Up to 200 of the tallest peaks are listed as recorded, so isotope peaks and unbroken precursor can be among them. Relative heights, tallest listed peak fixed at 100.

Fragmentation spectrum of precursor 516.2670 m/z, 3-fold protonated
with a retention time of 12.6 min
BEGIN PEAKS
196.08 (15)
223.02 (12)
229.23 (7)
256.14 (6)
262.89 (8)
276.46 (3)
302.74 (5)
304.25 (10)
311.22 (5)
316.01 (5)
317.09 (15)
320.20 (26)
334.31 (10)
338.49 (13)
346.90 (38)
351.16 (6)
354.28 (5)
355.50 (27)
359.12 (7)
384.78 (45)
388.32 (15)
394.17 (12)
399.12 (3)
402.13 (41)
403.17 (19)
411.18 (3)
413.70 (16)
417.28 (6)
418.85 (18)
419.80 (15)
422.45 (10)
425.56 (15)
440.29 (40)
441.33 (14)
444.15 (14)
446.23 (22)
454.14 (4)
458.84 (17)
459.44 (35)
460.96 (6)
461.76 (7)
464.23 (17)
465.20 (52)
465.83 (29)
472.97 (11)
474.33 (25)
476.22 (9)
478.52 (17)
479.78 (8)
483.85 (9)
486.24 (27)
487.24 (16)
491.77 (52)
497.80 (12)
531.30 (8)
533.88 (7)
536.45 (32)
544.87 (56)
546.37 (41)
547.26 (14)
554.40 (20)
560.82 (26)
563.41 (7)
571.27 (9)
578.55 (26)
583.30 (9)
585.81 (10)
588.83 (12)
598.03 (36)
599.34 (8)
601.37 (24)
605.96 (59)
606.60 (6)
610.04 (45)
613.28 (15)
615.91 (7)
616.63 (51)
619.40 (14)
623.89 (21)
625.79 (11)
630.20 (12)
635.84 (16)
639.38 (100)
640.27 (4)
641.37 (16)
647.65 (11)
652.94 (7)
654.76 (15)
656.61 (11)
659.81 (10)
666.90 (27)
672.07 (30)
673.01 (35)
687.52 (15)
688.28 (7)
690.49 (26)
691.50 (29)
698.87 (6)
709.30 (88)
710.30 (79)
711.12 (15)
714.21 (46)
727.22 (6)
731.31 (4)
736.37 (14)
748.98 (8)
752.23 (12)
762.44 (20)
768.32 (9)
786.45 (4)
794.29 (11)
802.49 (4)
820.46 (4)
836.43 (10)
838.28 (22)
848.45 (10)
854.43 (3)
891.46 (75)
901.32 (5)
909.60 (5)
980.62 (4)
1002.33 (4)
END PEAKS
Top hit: E[Dehydrated]KAEAQAQYSAAVAK
Confidence: 0.60
Other contenders: EKAE[Dehydrated]AQAQYSAAVAK, probability 0.30
Source protein: Inter-alpha-trypsin inhibitor heavy chain H4 (ITIH4, Q14624)
Position in protein: 97-111
Species: Homo sapiens
Observed mass: 1545.779 Da
Fragment assignments (first sequence): 639.38 b6, 709.30 y7, 544.87 b10²⁺, 546.37 y6, 440.29 b4, 459.44 y5, 355.50 y7²⁺, 554.40 y11²⁺, 317.09 y3, 388.32 y4, 441.33 b4+i, 547.26 y6+i, 615.91 b12²⁺, 311.22 b3, 640.27 b6+i

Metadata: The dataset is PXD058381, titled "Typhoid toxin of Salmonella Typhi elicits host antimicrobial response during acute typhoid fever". Species sampled: Homo sapiens. Sample conditions: material: blood plasma, immunodepleted of 14 abundant proteins. The digesting enzyme was trypsin. The peptide ions were fragmented by CID; the mass spectrometer was LTQ Orbitrap Elite. Fragments were measured at unit resolution, so match them within 0.5 m/z.